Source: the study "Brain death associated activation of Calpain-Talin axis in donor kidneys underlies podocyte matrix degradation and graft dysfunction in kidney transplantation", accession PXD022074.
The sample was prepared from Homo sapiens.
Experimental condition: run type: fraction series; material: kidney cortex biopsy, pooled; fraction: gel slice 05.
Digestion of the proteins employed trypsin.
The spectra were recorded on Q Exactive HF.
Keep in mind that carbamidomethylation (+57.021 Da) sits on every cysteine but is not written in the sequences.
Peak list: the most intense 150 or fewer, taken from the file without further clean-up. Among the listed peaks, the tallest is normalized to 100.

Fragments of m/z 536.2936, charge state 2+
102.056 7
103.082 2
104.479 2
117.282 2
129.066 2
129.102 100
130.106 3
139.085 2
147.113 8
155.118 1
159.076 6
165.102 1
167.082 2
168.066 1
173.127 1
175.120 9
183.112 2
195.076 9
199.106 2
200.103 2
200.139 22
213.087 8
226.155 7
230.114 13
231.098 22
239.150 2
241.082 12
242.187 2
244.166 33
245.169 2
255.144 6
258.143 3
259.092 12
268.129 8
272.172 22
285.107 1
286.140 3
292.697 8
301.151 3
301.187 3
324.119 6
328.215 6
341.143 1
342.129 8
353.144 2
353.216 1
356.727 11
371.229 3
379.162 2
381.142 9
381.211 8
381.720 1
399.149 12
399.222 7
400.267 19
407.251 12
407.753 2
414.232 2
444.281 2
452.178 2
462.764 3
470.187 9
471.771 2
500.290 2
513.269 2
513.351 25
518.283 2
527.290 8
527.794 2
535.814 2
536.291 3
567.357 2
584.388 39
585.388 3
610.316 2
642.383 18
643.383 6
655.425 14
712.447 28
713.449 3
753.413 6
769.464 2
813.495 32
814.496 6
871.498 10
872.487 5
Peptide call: EETGAALKPR
Conf.: 99%
Formula: C45H78N14O16
Precursor error: +0.6 ppm
Intensity explained: 54%
Bonds covered: 9 of 9
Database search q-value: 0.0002
Protein match: Collagen alpha-1(XVIII) chain (COL18A1, P39060)
Organism: Homo sapiens
Fragment annotation: 102.056 [a1], 129.066 [int. GA], 159.076 [int. TG], 175.120 [y1], 200.103 [int. GAA], 226.155 [int. KP], 230.114 [int. TGA], 231.098 [a2], 241.082 [b2-H2O], 242.187 [int. LK], 255.144 [y2-NH3], 259.092 [b2], 272.172 [y2], 292.697 [y5(2+)], 301.151 [int. TGAA], 328.215 [y6(2+)], 342.129 [b3-H2O], 356.727 [y7(2+)], 399.149 [b4-H2O], 400.267 [y3], 407.251 [y8(2+)], 407.753 [y8(2+)+i], 462.764 [y9-H2O(2+)], 470.187 [b5-H2O], 471.771 [y9(2+)], 513.351 [y4], 527.290 [parent-H2O(2+)], 527.794 [parent-H2O(2+)+i], 536.291 [parent(2+)], 567.357 [y5-NH3], 584.388 [y5], 585.388 [y5+i], 655.425 [y6], 712.447 [y7], 713.449 [y7+i], 813.495 [y8], 814.496 [y8+i]